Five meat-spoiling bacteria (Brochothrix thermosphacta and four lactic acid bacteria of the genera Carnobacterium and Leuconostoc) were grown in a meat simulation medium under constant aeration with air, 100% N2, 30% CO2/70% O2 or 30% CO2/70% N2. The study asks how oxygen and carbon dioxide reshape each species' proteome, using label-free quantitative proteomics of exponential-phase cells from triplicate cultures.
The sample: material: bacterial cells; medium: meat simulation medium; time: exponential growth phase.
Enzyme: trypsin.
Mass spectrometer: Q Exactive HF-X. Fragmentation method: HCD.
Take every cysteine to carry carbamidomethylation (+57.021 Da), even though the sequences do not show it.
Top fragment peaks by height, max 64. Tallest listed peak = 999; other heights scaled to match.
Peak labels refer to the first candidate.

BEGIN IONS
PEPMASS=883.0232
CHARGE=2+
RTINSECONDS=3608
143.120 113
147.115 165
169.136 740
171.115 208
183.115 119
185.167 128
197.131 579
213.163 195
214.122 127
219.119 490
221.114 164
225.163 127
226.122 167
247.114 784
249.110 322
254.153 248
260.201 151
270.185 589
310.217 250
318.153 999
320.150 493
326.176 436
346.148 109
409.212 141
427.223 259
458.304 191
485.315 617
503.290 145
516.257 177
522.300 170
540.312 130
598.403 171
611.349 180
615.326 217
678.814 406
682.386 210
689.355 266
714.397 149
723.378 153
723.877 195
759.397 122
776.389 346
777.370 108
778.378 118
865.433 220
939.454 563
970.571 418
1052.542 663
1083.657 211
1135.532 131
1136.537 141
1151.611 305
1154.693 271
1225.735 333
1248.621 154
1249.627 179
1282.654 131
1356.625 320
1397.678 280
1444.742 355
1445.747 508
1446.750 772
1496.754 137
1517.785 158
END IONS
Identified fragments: y1+ +K at 147.12, y2+ +I at 260.20, y5+ +PAG at 485.32, y6+ +I at 598.40, y10+ at 970.57, y11+ +I at 1083.66, y12+ +A at 1154.69, y13+ +A at 1225.74, b2+ +PV at 197.13, b3+ +E at 326.18, b4+ +T at 427.22, b5+ +L at 540.31, b6+ +A at 611.35, b7+ +A at 682.39, b4-H2O+ at 409.21, b5-H2O+ at 522.30, a2+ at 169.14, internal-PAG at 226.12
Candidate: PVETLAAISGLDIPAGIK, probability 99%
PTMs: none
Monoisotopic mass: 1764.0033 Da
Precursor error: +16.2 ppm
Intensity explained: 29%
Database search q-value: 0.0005
Source protein: Acetaldehyde dehydrogenase (BTBSAS_20015, A0A1D2LUF8)
Protein positions: 303-320
Protein's organism: Brochothrix thermosphacta
Precursor neutral mass: 1764.032 Da
Residues whose order the peaks leave open: P1-V2, S9-D12, P14-G16